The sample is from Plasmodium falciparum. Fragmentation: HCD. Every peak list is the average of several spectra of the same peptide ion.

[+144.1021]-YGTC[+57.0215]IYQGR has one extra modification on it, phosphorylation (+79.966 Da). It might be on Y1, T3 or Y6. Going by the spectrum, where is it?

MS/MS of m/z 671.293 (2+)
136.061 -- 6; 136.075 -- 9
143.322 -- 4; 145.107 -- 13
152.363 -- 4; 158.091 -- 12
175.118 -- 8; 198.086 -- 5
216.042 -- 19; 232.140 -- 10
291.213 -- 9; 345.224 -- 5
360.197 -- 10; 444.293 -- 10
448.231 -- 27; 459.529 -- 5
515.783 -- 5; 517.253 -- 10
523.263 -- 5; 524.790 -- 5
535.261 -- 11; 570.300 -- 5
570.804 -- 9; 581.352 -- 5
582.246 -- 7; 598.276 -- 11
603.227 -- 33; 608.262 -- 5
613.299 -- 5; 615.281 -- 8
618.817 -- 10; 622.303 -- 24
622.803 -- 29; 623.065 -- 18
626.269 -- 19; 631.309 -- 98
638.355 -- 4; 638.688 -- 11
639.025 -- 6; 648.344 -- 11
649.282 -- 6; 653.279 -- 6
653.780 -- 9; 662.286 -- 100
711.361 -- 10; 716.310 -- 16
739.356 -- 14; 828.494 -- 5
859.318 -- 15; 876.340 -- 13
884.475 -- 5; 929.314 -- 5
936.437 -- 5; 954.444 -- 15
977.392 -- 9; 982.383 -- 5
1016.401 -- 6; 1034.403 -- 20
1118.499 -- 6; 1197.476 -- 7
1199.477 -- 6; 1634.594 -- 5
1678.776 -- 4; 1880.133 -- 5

The modification resides on Y6; written in full, [+144.1021]-YGTC[+57.0215]IY[+79.9663]QGR. The ions y4 at 603.227, b4 at 626.269 and y5 at 716.310 fit Y6 and not T3. A modification at Y6 accounts for y4 at 603.227, b4 at 626.269 and y8 at 1034.403, whereas one at Y1 does not.

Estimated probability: 0.99
Marked peaks: y1 +R (175.118) | y2 +G (232.140) | y3 +Q (360.197) | y4 +Y[+79.9663] (603.227) | y5 +I (716.310) | y6 +C[+57.0215] (876.340) | y7 +T (977.392) | y8 +G (1034.403) | b4 (626.269) | b5 +I (739.356) | b6 +Y[+79.9663] (982.383) | y1-17 (158.091) | y6-17 (859.318) | y8-18 (1016.401) | b3-18 (448.231) | b4-18 (608.262) | a4 (598.276) | a5 (711.361) | parent-98^2 (622.303) | parent-18^2 (662.286) | imm. Y (136.075) | imm. Y(ph) (216.042) | cleaved tag (145.107) | parent-98^2 13C (622.803)